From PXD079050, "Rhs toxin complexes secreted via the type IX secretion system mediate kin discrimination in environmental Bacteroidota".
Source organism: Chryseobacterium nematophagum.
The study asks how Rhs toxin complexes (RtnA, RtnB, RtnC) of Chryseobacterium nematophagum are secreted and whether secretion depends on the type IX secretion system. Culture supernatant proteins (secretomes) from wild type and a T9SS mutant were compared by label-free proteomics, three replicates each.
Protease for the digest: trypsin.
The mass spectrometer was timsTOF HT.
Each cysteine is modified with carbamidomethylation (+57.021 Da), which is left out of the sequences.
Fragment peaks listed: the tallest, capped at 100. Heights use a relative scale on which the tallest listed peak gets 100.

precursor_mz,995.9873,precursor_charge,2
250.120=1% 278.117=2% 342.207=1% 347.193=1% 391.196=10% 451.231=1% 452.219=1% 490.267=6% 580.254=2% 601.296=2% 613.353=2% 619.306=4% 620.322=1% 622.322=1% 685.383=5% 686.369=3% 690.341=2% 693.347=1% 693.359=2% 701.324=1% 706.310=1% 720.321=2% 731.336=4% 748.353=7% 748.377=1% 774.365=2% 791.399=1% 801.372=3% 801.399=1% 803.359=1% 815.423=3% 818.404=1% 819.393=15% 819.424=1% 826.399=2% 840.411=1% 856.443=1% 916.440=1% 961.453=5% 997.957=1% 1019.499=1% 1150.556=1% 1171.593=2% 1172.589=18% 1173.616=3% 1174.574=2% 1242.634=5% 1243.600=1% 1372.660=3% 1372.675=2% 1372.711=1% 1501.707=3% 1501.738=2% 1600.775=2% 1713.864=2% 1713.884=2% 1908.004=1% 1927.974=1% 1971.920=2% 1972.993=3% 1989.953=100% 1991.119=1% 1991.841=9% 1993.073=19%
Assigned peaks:
m/z 347.193: y_3 +Q[+0.9840]AK
m/z 686.369: y_6 +PEL
m/z 815.423: y_7 +E
m/z 1172.589: y_10 +PIM[+15.9949]
m/z 1243.600: y_11 +A
m/z 622.322: y_11^2+
m/z 1372.660: y_12 +E
m/z 1501.707: y_13 +Q[+0.9840]
m/z 1600.775: y_14 +V
m/z 1713.864: y_15 +I
m/z 278.117: b_2 +NY
m/z 391.196: b_3 +I
m/z 490.267: b_4 +V
m/z 619.306: b_5 +Q[+0.9840]
m/z 748.353: b_6 +E
m/z 819.393: b_7 +A
m/z 916.440: b_8 +P
m/z 601.296: b_5-H2O
m/z 731.336: b_6-NH3
m/z 801.372: b_7-H2O
m/z 250.120: a_2
Likeliest peptide: NYIVQ[+0.9840]EAPIM[+15.9949]EPELQ[+0.9840]AK
Est. probability: 99%
Mods: deamidation on Q5, oxidation on M10 and deamidation on Q15 | Error: -0.2 ppm | Explained intensity: 31% | Cleavages seen: 10 of 16 | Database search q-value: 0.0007